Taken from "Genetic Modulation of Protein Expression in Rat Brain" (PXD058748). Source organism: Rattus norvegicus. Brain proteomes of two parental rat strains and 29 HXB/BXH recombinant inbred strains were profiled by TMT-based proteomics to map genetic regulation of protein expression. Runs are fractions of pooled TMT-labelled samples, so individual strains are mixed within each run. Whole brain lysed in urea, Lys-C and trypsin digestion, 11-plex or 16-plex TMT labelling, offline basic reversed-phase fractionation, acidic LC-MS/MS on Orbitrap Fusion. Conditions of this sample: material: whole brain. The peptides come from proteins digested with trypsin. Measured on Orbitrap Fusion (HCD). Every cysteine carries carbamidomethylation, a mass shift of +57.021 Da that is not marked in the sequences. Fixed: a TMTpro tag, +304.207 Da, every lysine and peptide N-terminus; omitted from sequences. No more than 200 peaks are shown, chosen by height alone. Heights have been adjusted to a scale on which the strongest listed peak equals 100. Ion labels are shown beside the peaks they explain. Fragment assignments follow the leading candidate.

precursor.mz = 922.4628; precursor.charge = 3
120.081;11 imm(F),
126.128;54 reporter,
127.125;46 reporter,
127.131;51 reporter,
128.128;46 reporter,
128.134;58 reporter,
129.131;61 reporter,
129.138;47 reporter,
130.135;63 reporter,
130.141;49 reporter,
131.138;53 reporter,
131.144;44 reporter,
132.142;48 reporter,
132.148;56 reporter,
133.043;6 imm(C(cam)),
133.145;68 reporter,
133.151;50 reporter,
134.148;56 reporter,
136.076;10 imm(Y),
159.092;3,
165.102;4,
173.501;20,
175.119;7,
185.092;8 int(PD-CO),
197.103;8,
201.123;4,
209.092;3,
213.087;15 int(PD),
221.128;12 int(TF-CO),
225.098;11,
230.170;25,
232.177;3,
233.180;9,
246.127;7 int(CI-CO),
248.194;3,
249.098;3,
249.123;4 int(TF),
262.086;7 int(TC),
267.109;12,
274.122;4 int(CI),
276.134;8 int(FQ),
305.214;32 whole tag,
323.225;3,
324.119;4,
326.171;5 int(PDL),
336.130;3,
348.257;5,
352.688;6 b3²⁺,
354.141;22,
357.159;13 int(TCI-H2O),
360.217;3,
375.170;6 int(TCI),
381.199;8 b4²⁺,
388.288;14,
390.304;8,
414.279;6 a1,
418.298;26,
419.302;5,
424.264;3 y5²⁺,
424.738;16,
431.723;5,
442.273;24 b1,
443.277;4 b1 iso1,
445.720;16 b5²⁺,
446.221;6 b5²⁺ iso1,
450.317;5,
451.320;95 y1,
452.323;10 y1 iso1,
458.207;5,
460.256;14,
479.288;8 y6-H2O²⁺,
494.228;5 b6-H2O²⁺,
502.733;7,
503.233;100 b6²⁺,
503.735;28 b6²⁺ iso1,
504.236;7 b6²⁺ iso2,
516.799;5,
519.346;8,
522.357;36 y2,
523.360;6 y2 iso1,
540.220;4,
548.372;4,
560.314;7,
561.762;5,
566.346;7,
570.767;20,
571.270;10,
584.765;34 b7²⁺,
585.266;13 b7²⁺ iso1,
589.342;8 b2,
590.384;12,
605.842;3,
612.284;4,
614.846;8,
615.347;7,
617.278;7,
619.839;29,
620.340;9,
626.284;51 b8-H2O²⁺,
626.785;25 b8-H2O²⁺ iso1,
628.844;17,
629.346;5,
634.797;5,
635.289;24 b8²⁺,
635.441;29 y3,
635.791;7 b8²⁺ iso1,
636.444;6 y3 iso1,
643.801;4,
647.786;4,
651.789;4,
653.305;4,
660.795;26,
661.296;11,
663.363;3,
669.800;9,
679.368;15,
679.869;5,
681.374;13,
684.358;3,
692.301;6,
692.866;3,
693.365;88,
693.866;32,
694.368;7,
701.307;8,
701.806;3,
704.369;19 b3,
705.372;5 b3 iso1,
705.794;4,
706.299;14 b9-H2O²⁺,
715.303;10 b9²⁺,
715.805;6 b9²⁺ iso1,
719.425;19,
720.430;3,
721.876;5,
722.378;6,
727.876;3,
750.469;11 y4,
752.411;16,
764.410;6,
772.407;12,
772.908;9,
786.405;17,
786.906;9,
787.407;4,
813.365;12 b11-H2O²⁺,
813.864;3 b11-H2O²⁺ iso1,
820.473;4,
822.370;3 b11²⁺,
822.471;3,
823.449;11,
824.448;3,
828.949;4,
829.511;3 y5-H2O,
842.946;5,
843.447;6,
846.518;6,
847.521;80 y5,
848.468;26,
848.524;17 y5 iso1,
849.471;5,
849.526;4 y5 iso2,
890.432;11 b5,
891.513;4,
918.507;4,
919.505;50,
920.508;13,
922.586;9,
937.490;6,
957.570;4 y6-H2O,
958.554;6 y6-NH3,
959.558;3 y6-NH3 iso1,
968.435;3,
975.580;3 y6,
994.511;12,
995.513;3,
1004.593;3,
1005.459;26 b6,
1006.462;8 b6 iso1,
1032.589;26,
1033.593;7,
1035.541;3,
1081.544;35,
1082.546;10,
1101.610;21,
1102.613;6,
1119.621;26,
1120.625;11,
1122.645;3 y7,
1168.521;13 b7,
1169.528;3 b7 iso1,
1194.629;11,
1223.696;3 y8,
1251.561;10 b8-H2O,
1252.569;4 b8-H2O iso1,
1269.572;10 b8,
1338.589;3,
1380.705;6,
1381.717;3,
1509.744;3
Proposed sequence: HFDGEDYTCITFQPDLAK [0.99]
Chemical formula: C112[13C]14H187N25[15N]4O38S
Theoretical neutral mass: 2764.3664 Da
Precursor mass error: +0.1 ppm
Measured neutral mass: 2764.367 Da